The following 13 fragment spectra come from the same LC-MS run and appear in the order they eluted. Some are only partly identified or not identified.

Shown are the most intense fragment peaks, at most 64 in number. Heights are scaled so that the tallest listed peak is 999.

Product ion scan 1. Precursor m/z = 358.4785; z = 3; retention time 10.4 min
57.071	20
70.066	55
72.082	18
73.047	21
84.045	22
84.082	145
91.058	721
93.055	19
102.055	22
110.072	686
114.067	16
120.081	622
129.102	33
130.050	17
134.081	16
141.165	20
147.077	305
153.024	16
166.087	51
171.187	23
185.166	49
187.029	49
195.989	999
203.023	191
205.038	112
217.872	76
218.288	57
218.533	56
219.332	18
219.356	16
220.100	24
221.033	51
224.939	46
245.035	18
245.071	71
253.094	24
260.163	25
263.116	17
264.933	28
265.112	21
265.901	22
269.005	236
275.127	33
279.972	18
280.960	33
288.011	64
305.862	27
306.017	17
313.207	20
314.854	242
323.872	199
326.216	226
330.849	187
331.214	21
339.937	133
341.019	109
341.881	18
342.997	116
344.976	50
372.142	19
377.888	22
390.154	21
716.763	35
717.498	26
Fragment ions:
y1 166.087
b2 275.127
b3 390.154
b3-H2O 372.142
immonium E-H2O 84.045
immonium E 102.055
immonium H 110.072
immonium F 120.081
Top candidate: HHDHHDEF [0.50]

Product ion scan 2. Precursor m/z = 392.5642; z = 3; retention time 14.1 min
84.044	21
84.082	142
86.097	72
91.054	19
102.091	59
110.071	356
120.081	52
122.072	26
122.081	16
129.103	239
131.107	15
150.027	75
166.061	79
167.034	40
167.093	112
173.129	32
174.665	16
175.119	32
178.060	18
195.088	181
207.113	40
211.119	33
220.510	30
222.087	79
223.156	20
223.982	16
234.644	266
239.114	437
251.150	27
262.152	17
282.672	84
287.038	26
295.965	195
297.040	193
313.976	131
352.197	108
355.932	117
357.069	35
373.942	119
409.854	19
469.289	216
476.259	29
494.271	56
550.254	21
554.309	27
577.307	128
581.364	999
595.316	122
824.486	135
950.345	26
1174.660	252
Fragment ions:
y4 581.364
y6 824.486
y7++ 469.289
b2 239.114
b3 352.197
b5 595.316
y4-NH3++ 282.672
b5-H2O 577.307
a2 211.119
internal HL-CO 223.156
internal HL 251.150
internal HLKD 494.271
immonium K-NH3 84.082
immonium L/I 86.097
immonium H 110.071
Top candidate: THLKDHRRL [0.90]

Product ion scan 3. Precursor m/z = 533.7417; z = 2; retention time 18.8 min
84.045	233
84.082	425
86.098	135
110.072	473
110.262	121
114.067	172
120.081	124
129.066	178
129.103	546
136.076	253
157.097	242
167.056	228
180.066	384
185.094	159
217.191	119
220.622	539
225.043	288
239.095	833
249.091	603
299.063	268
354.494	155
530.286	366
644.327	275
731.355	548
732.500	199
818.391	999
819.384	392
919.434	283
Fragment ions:
y4 530.286
y5 644.327
y6 731.355
y7 818.391
y8 919.434
b2 249.091
b2-CH4SO 185.094
immonium H 110.072
immonium F 120.081
Top candidate: M[Oxidation]TSSNHRAF [0.99]

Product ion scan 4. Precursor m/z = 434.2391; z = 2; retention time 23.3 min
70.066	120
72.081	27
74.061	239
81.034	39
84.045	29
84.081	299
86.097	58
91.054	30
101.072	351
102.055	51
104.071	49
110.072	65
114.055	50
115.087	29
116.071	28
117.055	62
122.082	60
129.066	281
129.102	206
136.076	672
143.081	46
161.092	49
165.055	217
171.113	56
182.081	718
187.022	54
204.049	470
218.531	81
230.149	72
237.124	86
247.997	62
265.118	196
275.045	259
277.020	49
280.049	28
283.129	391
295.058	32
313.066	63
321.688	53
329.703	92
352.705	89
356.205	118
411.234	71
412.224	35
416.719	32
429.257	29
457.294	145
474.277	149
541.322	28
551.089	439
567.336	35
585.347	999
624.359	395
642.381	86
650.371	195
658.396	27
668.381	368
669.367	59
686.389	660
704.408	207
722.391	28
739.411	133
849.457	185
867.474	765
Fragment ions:
y1 182.081
y2 283.129
y6 739.411
b2 129.066
b4 356.205
b6 585.347
b7 686.389
y2-H2O 265.118
y6-NH3 722.391
b6-H2O 567.336
b7-NH3 669.367
a2 101.072
a7 658.396
precursor 867.474
internal AA-CO 115.087
internal AA 143.081
internal TK 230.149
immonium T 74.061
immonium K-NH3 84.081
immonium Y 136.076
Top candidate: GAARTKTY [0.99]

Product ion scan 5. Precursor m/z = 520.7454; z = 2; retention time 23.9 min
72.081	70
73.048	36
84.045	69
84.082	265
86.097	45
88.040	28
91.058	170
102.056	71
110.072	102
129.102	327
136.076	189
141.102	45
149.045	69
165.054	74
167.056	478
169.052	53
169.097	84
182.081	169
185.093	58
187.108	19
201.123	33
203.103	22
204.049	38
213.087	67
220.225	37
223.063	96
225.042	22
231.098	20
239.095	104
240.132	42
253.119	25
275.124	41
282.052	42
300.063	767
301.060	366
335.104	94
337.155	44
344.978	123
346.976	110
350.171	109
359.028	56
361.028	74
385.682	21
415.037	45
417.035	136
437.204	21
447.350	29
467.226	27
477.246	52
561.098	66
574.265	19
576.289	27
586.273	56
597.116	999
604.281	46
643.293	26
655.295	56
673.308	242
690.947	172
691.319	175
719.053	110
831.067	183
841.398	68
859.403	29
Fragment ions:
y1 182.081
y2 253.119
y3 350.171
y4 437.204
y5 574.265
b2 231.098
b4 467.226
b5 604.281
b6 691.319
b8 859.403
b2-H2O 213.087
b5-H2O 586.273
b6-H2O 673.308
b6-H2O++ 337.155
b7-H2O++ 385.682
b8-H2O 841.398
a1 102.056
a2 203.103
a5 576.289
immonium V 72.081
immonium E-H2O 84.045
immonium H 110.072
immonium Y 136.076
Top candidate: ETVHHSPAY [0.99]

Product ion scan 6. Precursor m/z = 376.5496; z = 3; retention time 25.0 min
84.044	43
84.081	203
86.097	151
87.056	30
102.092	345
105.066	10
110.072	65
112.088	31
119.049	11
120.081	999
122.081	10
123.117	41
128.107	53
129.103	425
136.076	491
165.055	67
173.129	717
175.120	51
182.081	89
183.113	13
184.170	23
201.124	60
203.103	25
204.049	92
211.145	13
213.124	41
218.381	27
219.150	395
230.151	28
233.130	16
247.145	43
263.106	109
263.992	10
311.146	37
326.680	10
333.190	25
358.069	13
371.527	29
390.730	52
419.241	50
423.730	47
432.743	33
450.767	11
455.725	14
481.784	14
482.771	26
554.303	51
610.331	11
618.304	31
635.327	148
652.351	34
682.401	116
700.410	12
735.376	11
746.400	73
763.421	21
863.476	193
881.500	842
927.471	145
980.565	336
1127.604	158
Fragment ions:
y1 175.120
y5 652.351
y5++ 326.680
y6++ 390.730
y7 881.500
y8 980.565
b2 247.145
y5-NH3 635.327
y6-NH3 763.421
y7-H2O 863.476
y7-NH3++ 432.743
y8-H2O++ 481.784
a2 219.150
internal VT-CO 173.129
internal VT-H2O 183.113
internal VT 201.124
internal TK 230.151
immonium K-NH3 84.081
immonium R-NH3 112.088
immonium F 120.081
immonium Y 136.076
Top candidate: FVTKGYRTR [0.99]

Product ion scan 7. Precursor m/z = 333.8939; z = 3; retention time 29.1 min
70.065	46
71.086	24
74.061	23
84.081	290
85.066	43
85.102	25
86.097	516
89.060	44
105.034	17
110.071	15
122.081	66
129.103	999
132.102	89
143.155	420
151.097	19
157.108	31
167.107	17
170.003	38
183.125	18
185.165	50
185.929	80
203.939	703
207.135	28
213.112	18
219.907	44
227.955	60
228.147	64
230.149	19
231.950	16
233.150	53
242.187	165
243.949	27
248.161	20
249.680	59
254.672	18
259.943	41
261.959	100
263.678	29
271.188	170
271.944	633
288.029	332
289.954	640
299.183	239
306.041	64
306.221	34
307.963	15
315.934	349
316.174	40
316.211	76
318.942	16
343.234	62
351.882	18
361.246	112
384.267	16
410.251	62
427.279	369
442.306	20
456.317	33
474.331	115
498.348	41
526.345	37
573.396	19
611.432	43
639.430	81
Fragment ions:
y1 132.102
y2 233.150
y3 361.246
y4 474.331
y5 573.396
b2 228.147
b3 299.183
b4 427.279
b5 526.345
b5++ 263.678
b6 639.430
b7++ 384.267
y3-H2O 343.234
y4-H2O 456.317
b4-NH3 410.251
b5-H2O++ 254.672
a3 271.188
a5 498.348
a6 611.432
internal VIKT 442.306
immonium T 74.061
immonium K-NH3 84.081
immonium L/I 86.097
Top candidate: RAAKVIKTL [0.99]

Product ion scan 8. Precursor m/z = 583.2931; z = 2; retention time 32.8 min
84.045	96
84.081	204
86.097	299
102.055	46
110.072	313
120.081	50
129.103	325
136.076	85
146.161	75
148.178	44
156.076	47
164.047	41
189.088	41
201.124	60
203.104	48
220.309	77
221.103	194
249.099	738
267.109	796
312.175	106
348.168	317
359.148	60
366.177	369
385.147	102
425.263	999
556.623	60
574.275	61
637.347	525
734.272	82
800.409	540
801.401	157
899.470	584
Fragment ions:
y3 425.263
y5 637.347
y6 800.409
y7 899.470
b2 267.109
b3 366.177
b2-H2O 249.099
b3-H2O 348.168
a1 102.055
precursor-H2O++ 574.275
immonium E-H2O 84.045
immonium L/I 86.097
immonium H 110.072
immonium Y 136.076
Top candidate: EHVYPDHRL [0.99]

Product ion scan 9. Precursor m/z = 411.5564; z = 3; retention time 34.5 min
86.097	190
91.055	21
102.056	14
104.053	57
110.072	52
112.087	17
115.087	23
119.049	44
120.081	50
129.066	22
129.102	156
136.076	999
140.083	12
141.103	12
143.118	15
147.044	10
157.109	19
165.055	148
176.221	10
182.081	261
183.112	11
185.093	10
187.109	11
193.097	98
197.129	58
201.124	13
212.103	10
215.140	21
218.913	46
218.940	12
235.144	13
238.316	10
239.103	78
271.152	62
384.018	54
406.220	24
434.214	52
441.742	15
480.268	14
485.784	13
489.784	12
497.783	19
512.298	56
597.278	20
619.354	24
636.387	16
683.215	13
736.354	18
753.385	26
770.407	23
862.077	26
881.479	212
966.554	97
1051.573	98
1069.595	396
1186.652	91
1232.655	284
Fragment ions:
y1 182.081
y2 239.103
y5 636.387
b2 271.152
b3 434.214
b4 597.278
b5 753.385
b6 881.479
b7++ 497.783
b8 1051.573
y5-NH3 619.354
b5-NH3 736.354
a3 406.220
precursor 1232.655
immonium L/I 86.097
immonium R-NH3 112.087
immonium Y 136.076
Top candidate: RNYYRKIGY [0.99]

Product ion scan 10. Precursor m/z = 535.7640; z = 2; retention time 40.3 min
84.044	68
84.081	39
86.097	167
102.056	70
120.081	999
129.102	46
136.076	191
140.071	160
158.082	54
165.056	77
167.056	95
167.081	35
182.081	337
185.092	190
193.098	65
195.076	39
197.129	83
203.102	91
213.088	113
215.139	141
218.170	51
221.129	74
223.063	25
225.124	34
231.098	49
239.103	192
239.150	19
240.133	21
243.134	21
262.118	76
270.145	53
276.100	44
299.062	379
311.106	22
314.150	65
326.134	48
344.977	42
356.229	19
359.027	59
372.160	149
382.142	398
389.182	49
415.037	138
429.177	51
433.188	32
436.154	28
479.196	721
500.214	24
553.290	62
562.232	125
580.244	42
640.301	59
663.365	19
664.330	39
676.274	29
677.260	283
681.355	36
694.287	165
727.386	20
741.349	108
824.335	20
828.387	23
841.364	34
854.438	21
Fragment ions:
y1 182.081
y2 239.103
y3 326.134
y5 553.290
y6 681.355
y7 828.387
b2 243.134
y6-NH3 664.330
b2-H2O 225.124
b3-H2O 372.160
b4-H2O 500.214
b6-H2O 727.386
a1 102.056
a2 215.139
internal QKV 356.229
internal LM[Oxidation]Q 389.182
immonium E-H2O 84.044
immonium K-NH3 84.081
immonium L/I 86.097
immonium Y 136.076
Top candidate: ELM[Oxidation]QKVSGY [0.99]

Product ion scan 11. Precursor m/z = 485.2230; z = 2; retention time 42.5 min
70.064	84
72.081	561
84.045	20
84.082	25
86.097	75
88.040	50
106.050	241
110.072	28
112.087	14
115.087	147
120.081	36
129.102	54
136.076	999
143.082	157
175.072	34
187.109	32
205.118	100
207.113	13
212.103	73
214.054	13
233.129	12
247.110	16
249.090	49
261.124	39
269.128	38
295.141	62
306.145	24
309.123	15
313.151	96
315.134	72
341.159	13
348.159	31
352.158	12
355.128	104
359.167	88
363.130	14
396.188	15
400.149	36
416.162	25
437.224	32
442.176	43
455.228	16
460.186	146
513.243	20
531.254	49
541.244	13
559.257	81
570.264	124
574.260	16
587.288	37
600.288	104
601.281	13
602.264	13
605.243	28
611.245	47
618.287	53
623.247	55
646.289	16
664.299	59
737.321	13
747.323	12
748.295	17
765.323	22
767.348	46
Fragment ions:
y1 106.050
y2 205.118
y3 352.158
y6 664.299
b2 143.082
b3 306.145
b6 618.287
b7 765.323
y1-H2O 88.040
y2-H2O 187.109
y6-H2O 646.289
b7-H2O 747.323
b7-NH3 748.295
a2 115.087
internal PN 212.103
internal YP-CO 233.129
internal M[Oxidation]V 247.110
internal TM[Oxidation] 249.090
internal YP 261.124
internal PNT-H2O 295.141
internal PNT 313.151
internal TM[Oxidation]V 348.159
internal NTM[Oxidation] 363.130
internal PNTM[Oxidation] 460.186
internal PNTM[Oxidation]V 559.257
immonium P 70.064
immonium V 72.081
immonium Y 136.076
Top candidate: AAYPNTM[Oxidation]VS [0.99]

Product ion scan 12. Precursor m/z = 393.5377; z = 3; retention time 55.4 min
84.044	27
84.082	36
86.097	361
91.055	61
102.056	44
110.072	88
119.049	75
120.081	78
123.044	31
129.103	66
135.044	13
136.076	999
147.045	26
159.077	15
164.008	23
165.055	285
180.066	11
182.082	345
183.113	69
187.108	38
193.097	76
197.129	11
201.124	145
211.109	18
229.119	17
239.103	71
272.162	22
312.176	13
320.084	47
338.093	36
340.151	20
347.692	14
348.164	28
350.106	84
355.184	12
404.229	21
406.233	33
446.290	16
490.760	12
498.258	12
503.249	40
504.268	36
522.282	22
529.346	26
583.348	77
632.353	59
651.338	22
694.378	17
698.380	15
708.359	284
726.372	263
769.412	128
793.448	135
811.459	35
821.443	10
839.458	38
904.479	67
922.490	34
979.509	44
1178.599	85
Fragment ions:
y1 182.082
y2 239.103
y3 340.151
b2 229.119
b4 522.282
b6 726.372
b7 839.458
b2-H2O 211.109
b3-H2O 348.164
b4-H2O 504.268
b5-H2O 651.338
b6-H2O 708.359
b7-H2O 821.443
b8-H2O 922.490
b9-H2O 979.509
b9-NH3++ 490.760
a1 102.056
a2 201.124
a6 698.380
a7 811.459
precursor 1178.599
internal TG 159.077
internal GIT 272.162
internal HRFG 498.258
immonium E-H2O 84.044
immonium L/I 86.097
immonium H 110.072
immonium F 120.081
immonium Y 136.076
Top candidate: EVHRFGITGY [0.99]

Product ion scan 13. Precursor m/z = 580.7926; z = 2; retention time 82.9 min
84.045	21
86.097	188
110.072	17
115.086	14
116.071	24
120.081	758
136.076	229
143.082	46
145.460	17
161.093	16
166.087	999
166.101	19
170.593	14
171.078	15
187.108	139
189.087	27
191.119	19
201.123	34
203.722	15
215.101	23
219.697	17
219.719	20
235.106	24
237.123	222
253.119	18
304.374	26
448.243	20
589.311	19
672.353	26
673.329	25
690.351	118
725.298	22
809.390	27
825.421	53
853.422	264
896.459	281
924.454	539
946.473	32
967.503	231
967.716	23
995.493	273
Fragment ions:
y1 166.087
y2 237.123
y8 946.473
b2 215.101
b5 589.311
b6 690.351
b7 853.422
b8 924.454
b9 995.493
b6-H2O 672.353
b6-NH3 673.329
a2 187.108
a7 825.421
a8 896.459
a9 967.503
internal AA-CO 115.086
internal AA 143.082
internal YA 235.106
immonium F 120.081
immonium Y 136.076
Top candidate: DVFRATYAAF [0.99]

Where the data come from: The sample was prepared from Homo sapiens. The sample: extract: MHC class I immunoprecipitated peptides. No digest: the peptides were measured without adding a protease. Instrument for these spectra: orbitrap.